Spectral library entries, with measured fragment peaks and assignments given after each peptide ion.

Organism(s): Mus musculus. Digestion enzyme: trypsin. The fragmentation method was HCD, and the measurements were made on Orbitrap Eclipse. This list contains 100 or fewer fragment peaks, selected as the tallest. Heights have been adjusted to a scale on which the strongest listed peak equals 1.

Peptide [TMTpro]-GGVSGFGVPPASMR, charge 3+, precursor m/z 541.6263
(110.071,0.05)
(120.081,0.38) [immonium F]
(158.092,0.03) [y(1)-NH3]
(169.097,0.03) [internal PA]
(175.119,0.11) [y(1)]
(177.102,0.03) [internal GF-CO]
(181.097,0.12)
(181.605,0.14)
(183.149,0.02)
(198.086,0.02)
(205.097,0.03) [internal GF]
(211.144,0.04)
(226.082,0.03)
(230.170,0.04)
(250.119,0.03)
(254.150,0.03) [internal GVP]
(256.129,0.02) [internal PAS]
(261.087,0.03)
(262.099,0.02)
(273.683,0.02)
(278.113,0.03)
(281.145,0.06) [y(5)++]
(283.103,0.04)
(294.178,0.06)
(295.140,0.16)
(305.215,0.06) [intact tag]
(322.688,0.06)
(329.671,0.18) [y(6)++]
(338.823,0.02)
(362.236,0.02) [b(1)]
(368.231,0.02)
(368.465,0.02)
(375.129,0.03)
(376.251,0.21)
(376.288,0.03)
(384.260,0.02)
(388.289,0.02)
(391.703,0.02)
(394.210,0.02)
(397.144,0.02)
(404.283,0.08)
(411.236,0.03)
(419.258,0.15) [b(2)]
(428.262,0.02)
(451.320,0.10)
(462.053,0.02)
(464.229,0.06) [y(4)]
(481.314,0.03)
(489.335,0.21)
(490.331,0.07) [a(3)]
(501.249,0.04) [y(10)-NH3++]
(513.347,0.04)
(518.326,0.16) [b(3)]
(523.337,0.02)
(524.319,0.07)
(533.286,0.03)
(534.357,0.02)
(535.620,0.02) [precursor-H2O+++]
(544.255,0.03) [y(5)-NH3]
(545.796,0.02)
(546.357,0.15)
(549.337,0.02)
(561.281,0.36) [y(5)]
(563.354,0.03)
(563.384,0.08)
(587.347,0.03) [b(4)-H2O]
(598.302,0.04)
(601.310,0.04)
(605.359,0.10) [b(4)]
(634.384,0.02) [a(5)]
(636.318,0.02)
(640.323,0.03) [y(6)-H2O]
(641.308,0.13) [y(6)-NH3]
(641.922,0.02)
(644.368,0.09) [b(5)-H2O]
(646.420,0.06)
(658.334,1.00) [y(6)]
(661.376,0.03)
(662.380,0.47) [b(5)]
(662.417,0.02)
(674.416,0.25)
(683.324,0.02)
(691.443,0.05)
(743.438,0.05)
(760.462,0.06)
(771.430,0.03)
(781.453,0.06) [a(6)]
(788.459,0.27)
(800.943,0.05)
(809.448,0.12) [b(6)]
(814.424,0.11) [y(8)]
(822.477,0.02)
(838.477,0.02) [a(7)]
(848.457,0.03) [b(7)-H2O]
(865.937,0.02)
(866.469,0.51) [b(7)]
(866.534,0.02)
(937.542,0.05) [a(8)]
(965.537,0.02) [b(8)]
(991.717,0.02)
Confidence: very strong, 99%